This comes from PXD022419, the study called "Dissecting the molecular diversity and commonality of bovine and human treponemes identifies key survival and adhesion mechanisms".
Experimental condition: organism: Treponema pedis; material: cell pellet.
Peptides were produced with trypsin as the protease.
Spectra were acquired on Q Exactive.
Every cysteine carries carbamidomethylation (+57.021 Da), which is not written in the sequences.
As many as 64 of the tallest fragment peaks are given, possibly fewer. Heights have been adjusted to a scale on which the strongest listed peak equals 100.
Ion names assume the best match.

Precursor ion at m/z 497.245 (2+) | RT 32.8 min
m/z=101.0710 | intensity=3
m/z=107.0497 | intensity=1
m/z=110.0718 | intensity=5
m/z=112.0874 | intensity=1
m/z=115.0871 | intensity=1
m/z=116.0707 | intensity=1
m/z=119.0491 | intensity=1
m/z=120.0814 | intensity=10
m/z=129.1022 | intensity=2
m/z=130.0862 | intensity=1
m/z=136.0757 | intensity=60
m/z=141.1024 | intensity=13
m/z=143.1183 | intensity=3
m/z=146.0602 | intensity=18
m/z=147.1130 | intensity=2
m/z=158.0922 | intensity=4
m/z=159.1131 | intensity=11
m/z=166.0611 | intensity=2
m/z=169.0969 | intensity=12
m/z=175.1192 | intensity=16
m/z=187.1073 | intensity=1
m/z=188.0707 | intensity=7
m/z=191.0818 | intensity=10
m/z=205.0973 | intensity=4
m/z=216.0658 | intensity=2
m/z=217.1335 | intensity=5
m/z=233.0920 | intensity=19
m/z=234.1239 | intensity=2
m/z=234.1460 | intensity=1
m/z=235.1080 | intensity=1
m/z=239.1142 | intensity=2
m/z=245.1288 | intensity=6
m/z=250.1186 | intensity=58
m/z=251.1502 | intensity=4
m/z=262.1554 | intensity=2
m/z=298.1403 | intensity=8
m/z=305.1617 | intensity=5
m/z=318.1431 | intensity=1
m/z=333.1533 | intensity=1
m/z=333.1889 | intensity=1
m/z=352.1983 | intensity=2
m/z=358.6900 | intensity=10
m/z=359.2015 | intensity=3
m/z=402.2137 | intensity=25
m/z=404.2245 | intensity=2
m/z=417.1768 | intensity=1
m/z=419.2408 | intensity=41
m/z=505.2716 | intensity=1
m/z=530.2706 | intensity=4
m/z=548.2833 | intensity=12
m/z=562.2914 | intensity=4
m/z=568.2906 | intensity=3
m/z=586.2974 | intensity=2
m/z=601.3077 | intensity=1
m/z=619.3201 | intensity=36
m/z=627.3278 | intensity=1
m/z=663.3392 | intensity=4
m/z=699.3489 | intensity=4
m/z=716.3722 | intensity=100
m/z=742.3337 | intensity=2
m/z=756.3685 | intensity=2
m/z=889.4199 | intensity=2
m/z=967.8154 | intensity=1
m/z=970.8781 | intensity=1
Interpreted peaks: 175.1192 y1 +R | 419.2408 y3 +PF | 548.2833 y4 +E | 619.3201 y5 +A | 716.3722 y6 +P | 358.6900 y6(2+) | 158.0922 y1-NH3 | 305.1617 y2-NH3 | 402.2137 y3-NH3 | 530.2706 y4-H2O | 601.3077 y5-H2O | 699.3489 y6-NH3 | 250.1186 a2 | 141.1024 int. PA-CO | 169.0969 int. PA | 217.1335 int. PF-CO | 245.1288 int. PF | 298.1403 int. PAE | 112.0874 imm(R-NH3) | 120.0814 imm(F) | 136.0757 imm(Y)
What it could be:
#1 NYPAEPFR (confidence 0.99)
Mods: none; Formula: C46H64N12O13; Calculated monoisotopic mass: 992.4716 Da; Matched intensity: 75%; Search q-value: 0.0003; From protein: Tyrosine phenol-lyase (tpl, S6A8K6); Position in protein: 5-12; Measured neutral mass: 992.475 Da
Apparently also in the isolation window: IHTSFIQTGTATGR, 3+, precursor 497.26. Ions: 251.1502 b2 | 333.1889 y3 | 352.1983 b3 | 404.2245 y4 | 505.2716 y5 | 562.2914 y6 | 586.2974 b5 | 663.3392 y7